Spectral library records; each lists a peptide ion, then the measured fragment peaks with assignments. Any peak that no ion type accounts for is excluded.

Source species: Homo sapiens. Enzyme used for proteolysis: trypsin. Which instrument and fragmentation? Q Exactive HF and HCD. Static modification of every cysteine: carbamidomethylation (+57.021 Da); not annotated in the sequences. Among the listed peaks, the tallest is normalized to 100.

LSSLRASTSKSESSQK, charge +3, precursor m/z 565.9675
129.103	79	y1-H2O
130.086	22	y1-NH3
147.113	24	y1
173.129	30	a2
201.122	18	b2
216.100	4	internal-SQ
216.134	10	internal-SK
217.082	5	internal-SE
258.145	6	y2-NH3
270.145	5	b3-H2O
275.172	4	y2
362.203	6	y3
397.206	3	y7++
449.235	17	y4
551.300	7	b11-NH3++
559.809	6	b11++
559.967	18	parent-H2O+++
578.279	14	y5
647.300	6	y6-H2O
665.311	55	y6
704.873	6	y13++
711.364	6	b14++
748.390	55	y14++
748.891	59	y14++ 13C
775.393	11	b15++
783.398	23	y15-NH3++
791.906	100	y15++
816.461	13	b8
880.436	5	y8
885.483	6	b9-H2O
903.491	22	b9
1031.582	8	b10
Confidence: 0.99

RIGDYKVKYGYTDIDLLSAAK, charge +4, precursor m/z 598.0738
201.124	36	y2-NH3
218.149	18	y2
229.119	17	internal-DI
289.187	15	y3
376.219	53	y4
442.241	95	b4
448.572	7	b11+++
482.258	9	b12+++
489.303	56	y5
520.601	22	b13+++
553.304	7	b9-H2O++
590.825	8	b10++
602.390	35	y6
605.302	15	b5
672.359	16	b11++
717.416	89	y7
722.884	12	b12++
733.393	8	b6
771.395	14	b13-H2O++
780.395	100	b13++
830.494	20	y8
832.456	9	b7
836.939	8	b14++
885.447	10	b15-H2O++
894.454	32	b15++
945.523	12	y9
950.982	11	b16++
960.553	11	b8
Confidence: 0.99